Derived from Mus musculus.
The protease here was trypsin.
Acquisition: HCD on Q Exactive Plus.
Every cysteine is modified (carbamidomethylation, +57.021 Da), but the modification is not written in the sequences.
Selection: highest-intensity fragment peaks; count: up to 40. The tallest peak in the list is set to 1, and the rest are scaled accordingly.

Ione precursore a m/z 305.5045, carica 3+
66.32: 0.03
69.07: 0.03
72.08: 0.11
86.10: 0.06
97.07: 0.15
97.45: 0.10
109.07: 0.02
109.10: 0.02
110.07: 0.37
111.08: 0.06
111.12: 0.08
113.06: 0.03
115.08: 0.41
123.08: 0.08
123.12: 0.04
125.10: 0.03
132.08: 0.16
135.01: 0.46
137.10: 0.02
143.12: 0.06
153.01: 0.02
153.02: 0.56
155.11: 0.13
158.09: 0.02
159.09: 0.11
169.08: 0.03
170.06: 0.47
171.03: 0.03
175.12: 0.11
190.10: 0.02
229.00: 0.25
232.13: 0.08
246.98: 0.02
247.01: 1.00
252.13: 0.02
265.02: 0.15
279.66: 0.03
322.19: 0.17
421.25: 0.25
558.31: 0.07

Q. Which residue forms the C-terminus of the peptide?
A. The residue is arginine (R).

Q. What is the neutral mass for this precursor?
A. 913.492 Da, calculated as (m/z − 1.00728) × 3.

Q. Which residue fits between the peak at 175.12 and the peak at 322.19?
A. The gap is 147.07, which matches phenylalanine (F), residue mass 147.07.

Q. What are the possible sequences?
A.
* WGLHVFR, confident, 98%

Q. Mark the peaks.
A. 72.08 immonium V, 86.10 immonium L/I, 110.07 immonium H, 158.09 y1-NH3, 159.09 immonium W, 175.12 y1, 279.66 y4^2, 322.19 y2, 421.25 y3, 558.31 y4